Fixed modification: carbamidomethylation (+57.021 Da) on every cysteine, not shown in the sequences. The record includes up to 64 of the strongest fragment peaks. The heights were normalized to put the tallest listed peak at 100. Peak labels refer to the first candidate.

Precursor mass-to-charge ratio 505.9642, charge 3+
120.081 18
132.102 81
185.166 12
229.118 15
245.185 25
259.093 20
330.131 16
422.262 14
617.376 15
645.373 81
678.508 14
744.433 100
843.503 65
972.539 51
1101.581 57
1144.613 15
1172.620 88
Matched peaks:
- 132.102: y1 +I
- 245.185: y2 +I
- 645.373: b5
- 744.433: b6 +V
- 843.503: b7 +V
- 422.262: b7++
- 972.539: b8 +E
- 1101.581: b9 +E
- 1172.620: b10 +A
- 617.376: a5
- 229.118: int VE
- 259.093: int EE
- 120.081: imm. F
Top candidate: FRLVEVVEEAVII
Confidence: 99%
Modified residues: none | Calculated mass: 1514.8708 Da | Precursor mass error: -0.0 ppm | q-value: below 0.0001 | Species: Streptococcus mutans | Neutral mass: 1514.871 Da

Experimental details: The sample was sourced from Streptococcus mutans serotype C. The sample: material: cytoplasmic membrane; medium: Terleckyj defined medium; genotype: srtA deletion. The peptides result from digestion with trypsin. Instrument = Q Exactive HF.